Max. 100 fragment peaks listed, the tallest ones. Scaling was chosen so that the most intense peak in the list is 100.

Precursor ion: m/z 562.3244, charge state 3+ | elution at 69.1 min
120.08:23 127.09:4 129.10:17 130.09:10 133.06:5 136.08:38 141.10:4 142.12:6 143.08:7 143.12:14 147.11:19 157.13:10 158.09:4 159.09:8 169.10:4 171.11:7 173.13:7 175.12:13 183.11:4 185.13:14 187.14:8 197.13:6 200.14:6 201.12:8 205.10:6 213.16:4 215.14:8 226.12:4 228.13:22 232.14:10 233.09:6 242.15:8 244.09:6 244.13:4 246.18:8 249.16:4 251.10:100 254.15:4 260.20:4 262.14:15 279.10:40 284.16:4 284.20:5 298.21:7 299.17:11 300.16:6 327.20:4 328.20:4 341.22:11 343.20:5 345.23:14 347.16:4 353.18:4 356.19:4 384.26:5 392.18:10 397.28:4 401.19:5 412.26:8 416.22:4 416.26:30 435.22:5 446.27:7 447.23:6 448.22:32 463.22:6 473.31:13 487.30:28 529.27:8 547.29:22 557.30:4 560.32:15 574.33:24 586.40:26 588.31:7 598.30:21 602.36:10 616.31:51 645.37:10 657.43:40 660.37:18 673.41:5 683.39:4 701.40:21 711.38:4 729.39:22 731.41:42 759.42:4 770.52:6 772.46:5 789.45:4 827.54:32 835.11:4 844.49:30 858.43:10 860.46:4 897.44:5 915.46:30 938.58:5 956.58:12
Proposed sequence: DRSIGSIEGLALNLVK
Estimated confidence: confident
Formula: C73H129N21O24; Theoretical neutral mass: 1683.9519 Da; Matched intensity: 33%; Bonds covered: 10 of 15; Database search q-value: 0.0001
Explained peaks:
| m/z | ion |
|---|---|
| 147.11 | y1 |
| 246.18 | y2 |
| 473.31 | y4 |
| 586.40 | y5 |
| 657.43 | y6 |
| 770.52 | y7 |
| 827.54 | y8 |
| 956.58 | y9 |
| 529.27 | b5 |
| 616.31 | b6 |
| 729.39 | b7 |
| 915.46 | b9 |
| 129.10 | y1-H2O |
| 130.09 | y1-NH3 |
| 598.30 | b6-H2O |
| 711.38 | b7-H2O |
| 356.19 | b7-H2O++ |
| 897.44 | b9-H2O |
| 588.31 | a6 |
| 701.40 | a7 |
| 242.15 | GLA internal |
| 298.21 | LAL internal |
| 299.17 | ALN internal |
| 300.16 | IEG internal |
| 327.20 | NLV internal |
| 341.22 | LNL internal |
| 412.26 | LALN internal |

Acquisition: The sample: organism: Arabidopsis thaliana; strain: Columbia; material: submerged culture medium; genotype: wild type; medium: B5 liquid medium with 1% sucrose; extract: Lys-C/trypsin digest. Digestion was done with trypsin. Recorded with HCD fragmentation (instrument: Q Exactive).